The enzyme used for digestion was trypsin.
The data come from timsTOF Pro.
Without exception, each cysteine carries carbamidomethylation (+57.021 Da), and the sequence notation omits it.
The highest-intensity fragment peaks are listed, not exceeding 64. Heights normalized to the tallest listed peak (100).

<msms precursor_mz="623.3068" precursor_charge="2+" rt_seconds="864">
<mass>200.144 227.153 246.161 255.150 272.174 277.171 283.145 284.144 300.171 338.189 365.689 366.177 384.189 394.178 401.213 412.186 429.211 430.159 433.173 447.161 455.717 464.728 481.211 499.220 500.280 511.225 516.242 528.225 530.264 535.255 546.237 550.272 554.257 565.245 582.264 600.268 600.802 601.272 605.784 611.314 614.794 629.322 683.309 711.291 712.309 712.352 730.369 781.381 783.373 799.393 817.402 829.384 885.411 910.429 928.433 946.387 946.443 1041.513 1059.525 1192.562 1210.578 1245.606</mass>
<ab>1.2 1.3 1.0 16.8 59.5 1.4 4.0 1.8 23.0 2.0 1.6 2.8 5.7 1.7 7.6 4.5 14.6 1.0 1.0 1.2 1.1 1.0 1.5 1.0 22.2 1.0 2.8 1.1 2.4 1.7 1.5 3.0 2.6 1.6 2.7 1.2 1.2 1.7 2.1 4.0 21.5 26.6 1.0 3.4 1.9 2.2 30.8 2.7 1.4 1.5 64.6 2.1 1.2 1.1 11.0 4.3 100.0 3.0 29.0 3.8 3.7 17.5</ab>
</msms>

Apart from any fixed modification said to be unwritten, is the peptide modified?
No.

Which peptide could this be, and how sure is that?
1. WLESTEVEPR, high, 99%

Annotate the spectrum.
300.171 b2, 365.689 y6^2+, 384.189 y3-NH3, 401.213 y3, 429.211 b3, 500.280 y4, 516.242 b4, 530.264 y9^2+, 611.314 y5-H2O, 614.794 precursor-NH3^2+, 629.322 y5, 712.352 y6-H2O, 730.369 y6, 799.393 y7-H2O, 817.402 y7, 928.433 y8-H2O, 946.443 y8, 1041.513 y9-H2O, 1059.525 y9, 1245.606 precursor

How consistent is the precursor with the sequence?
That is an error of -3.7 ppm, since the calculated m/z is 623.3091.

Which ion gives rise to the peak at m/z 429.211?
The signal at m/z 429.211 corresponds to b3, namely the first 3 residues (WLE), charge 1+.